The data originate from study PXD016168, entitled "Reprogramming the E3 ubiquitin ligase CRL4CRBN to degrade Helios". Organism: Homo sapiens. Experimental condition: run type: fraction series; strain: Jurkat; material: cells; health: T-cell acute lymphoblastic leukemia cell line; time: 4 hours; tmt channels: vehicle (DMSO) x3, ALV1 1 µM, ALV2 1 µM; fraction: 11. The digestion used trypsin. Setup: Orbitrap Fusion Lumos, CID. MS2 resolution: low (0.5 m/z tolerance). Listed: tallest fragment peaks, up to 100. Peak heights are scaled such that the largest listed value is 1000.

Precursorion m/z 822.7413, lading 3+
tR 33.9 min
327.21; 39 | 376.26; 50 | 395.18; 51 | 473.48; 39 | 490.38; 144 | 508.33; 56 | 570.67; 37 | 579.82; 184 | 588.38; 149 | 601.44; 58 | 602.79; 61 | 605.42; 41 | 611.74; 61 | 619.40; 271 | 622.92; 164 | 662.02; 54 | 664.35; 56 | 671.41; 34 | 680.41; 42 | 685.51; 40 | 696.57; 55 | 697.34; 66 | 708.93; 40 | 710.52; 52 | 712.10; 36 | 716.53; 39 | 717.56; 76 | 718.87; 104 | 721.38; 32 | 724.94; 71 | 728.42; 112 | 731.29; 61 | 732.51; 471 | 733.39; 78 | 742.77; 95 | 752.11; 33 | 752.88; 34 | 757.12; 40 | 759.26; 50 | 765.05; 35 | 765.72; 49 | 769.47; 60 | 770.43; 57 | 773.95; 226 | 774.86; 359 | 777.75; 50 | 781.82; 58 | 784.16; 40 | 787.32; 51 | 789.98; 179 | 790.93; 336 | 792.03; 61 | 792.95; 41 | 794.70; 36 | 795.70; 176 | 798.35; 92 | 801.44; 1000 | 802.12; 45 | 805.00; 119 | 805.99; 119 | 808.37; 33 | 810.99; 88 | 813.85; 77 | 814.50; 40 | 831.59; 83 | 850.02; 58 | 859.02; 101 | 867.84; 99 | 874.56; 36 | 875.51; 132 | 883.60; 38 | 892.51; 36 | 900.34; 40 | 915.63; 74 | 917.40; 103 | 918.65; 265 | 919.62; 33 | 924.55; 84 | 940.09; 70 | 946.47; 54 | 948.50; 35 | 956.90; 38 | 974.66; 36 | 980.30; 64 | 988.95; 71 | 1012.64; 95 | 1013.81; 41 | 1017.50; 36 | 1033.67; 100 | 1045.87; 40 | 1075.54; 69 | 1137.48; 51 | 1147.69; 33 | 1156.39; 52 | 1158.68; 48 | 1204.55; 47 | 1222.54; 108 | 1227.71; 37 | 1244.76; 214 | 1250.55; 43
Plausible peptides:
  ENDK(tmt)TEEM(ox)PNDSVLENK(tmt): very strong, 99%
Modifications: a TMT 6/10/11-plex tag on K4, oxidation on M8 and a TMT 6/10/11-plex tag on K17
Explained intensity: 31%
Bonds covered: 12 of 16
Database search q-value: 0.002
Protein match: Nuclear autoantigenic sperm protein (NASP, P49321)
Residues: 486-502
Order not fixed by the main ion series: E1-K4, T5-E6
Labelled peaks:
* 376.26 = y1
* 490.38 = y2
* 601.44 = y3-H2O
* 619.40 = y3
* 622.92 = y9++
* 716.53 = b4
* 732.51 = y4
* 733.39 = y4 M+1
* 774.86 = b11++
* 814.50 = y5-NH3
* 831.59 = y5
* 859.02 = b13-H2O++
* 918.65 = y6
* 919.62 = y6 M+1
* 924.55 = b14++
* 946.47 = b6
* 1033.67 = y7
* 1075.54 = b7
* 1147.69 = y8
* 1222.54 = b8
* 1244.76 = y9